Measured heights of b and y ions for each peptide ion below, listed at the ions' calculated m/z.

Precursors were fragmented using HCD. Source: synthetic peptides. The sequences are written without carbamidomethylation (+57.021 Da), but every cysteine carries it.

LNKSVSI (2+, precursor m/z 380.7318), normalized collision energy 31
132.102; 100% [y1] / 219.134; 95% [y2] / 647.372; 69% [y6] / 533.329; 41% [y5] / 443.261; 30% [b4] / 629.362; 26% [b6] / 228.134; 22% [b2] / 356.229; 16% [b3] / 542.330; 8% [b5]

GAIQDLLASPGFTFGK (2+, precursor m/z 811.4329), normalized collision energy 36
753.393; 100% [y7] / 840.425; 48% [y8] / 911.462; 37% [y9] / 452.250; 36% [y4] / 242.150; 34% [b3] / 351.203; 27% [y3] / 1024.546; 24% [y10] / 204.134; 18% [y2] / 485.235; 11% [b5] / 599.319; 11% [y5]
656.340; 10% [y6] / 598.320; 7% [b6] / 1137.630; 7% [y11] / 1252.657; 7% [y12] / 147.113; 5% [y1] / 370.208; 3% [b4]

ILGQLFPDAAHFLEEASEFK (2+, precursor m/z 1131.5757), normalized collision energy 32
1590.743; 100% [y14] / 412.255; 52% [b4] / 227.175; 41% [b2] / 1099.531; 32% [y9] / 294.181; 27% [y2] / 795.875; 25% [y14^2+] / 1236.589; 25% [y10] / 1737.812; 24% [y15] / 952.462; 21% [y8] / 869.410; 20% [y15^2+]
1378.664; 19% [y12] / 581.293; 13% [y5] / 839.378; 13% [y7] / 1307.627; 13% [y11] / 147.113; 12% [y1] / 525.340; 11% [b5] / 710.336; 11% [y6] / 1493.691; 11% [y13] / 510.256; 10% [y4] / 284.197; 9% [b3]
1850.896; 8% [y16] / 1163.621; 6% [b11] / 672.408; 5% [b6] / 1018.492; 5% [y18^2+] / 423.224; 4% [y3] / 618.798; 4% [y10^2+] / 689.836; 4% [y12^2+] / 925.952; 3% [y16^2+] / 1310.689; 3% [b12] / 1752.896; 2% [b16]

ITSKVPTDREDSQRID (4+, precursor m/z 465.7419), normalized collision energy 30
666.313; 100% [y11^2+] / 582.959; 36% [y15^3+] / 715.847; 31% [y12^2+] / 779.895; 10% [y13^2+] / 444.544; 7% [y11^3+] / 549.276; 6% [y14^3+] / 617.787; 6% [y10^2+] / 509.749; 4% [y8^2+] / 520.266; 4% [y13^3+] / 215.139; 3% [b2]
134.045; 2% [y1] / 538.613; 2% [b14^3+] / 567.263; 2% [y9^2+] / 823.411; 2% [y14^2+]

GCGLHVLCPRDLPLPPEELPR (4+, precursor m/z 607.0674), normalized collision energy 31
740.394; 100% [y6] / 419.227; 94% [y7^2+] / 794.908; 84% [b14^2+] / 689.840; 69% [b12^2+] / 738.366; 36% [b13^2+] / 370.701; 24% [y6^2+] / 837.446; 20% [y7] / 643.341; 15% [y5] / 514.298; 14% [y4] / 633.298; 13% [b11^2+]
624.292; 10% [b6] / 385.256; 7% [y3] / 525.224; 7% [b5] / 601.326; 6% [y15^3+] / 737.376; 6% [b7] / 272.172; 5% [y2] / 275.081; 4% [b3] / 175.119; 3% [y1] / 897.407; 3% [b8] / 218.059; 2% [b2]
460.229; 2% [b12^3+] / 422.534; 1% [b11^3+]

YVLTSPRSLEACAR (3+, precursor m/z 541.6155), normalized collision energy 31
680.854; 100% [y12^2+] / 624.312; 28% [y11^2+] / 263.139; 12% [b2] / 730.388; 11% [y13^2+] / 573.788; 8% [y10^2+] / 530.272; 4% [y9^2+] / 477.224; 2% [y4] / 175.119; 1% [y1]

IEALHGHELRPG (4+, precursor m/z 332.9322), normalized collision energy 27
451.733; 100% [y8^2+] / 383.204; 49% [y7^2+] / 571.320; 49% [y5] / 442.277; 44% [y4] / 301.491; 43% [y8^3+] / 765.400; 29% [y7] / 173.092; 28% [y2] / 508.275; 24% [y9^2+] / 329.193; 16% [y3] / 339.186; 15% [y9^3+]
543.794; 15% [y10^2+] / 362.865; 13% [y10^3+] / 708.379; 13% [y6] / 354.693; 10% [y6^2+] / 243.134; 4% [b2] / 405.879; 4% [y11^3+]

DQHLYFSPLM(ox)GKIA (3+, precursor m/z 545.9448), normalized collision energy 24
373.217; 100% [y7^2+] / 535.291; 34% [y5] / 745.428; 30% [y7] / 891.400; 26% [b7] / 494.730; 19% [b8^2+] / 416.733; 17% [y8^2+] / 446.203; 15% [b7^2+] / 804.367; 15% [b6] / 657.299; 14% [b5] / 388.255; 11% [y4]
648.375; 11% [y6] / 494.236; 9% [b4] / 773.890; 9% [b13^2+] / 717.348; 6% [b12^2+] / 551.272; 5% [b9^2+] / 832.460; 5% [y8] / 203.139; 4% [y2] / 381.152; 4% [b3] / 402.687; 4% [b6^2+] / 268.149; 3% [y5^2+]
624.790; 3% [b10^2+] / 244.093; 2% [b2] / 490.268; 2% [y9^2+] / 1101.536; 2% [b9]